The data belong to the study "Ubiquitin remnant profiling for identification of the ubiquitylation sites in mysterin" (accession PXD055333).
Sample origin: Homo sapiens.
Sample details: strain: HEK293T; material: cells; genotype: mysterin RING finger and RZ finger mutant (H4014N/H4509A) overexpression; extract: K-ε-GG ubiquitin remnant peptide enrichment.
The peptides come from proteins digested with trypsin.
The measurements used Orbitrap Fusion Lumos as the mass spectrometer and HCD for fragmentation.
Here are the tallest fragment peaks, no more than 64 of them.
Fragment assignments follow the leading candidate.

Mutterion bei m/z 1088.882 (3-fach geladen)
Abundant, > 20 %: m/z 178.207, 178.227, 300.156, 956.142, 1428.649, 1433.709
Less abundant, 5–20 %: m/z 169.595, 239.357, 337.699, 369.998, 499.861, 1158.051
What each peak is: 169.60 -> y2^2, 1428.65 -> y12, 1158.05 -> y20^2, 1433.71 -> y24^2, 300.16 -> b3
What it could be:
1. [+42.0106]-SIGVPIK[+114.0429]VLHEAEGHIVTC[+57.0215]ETNTGEVYR [60%]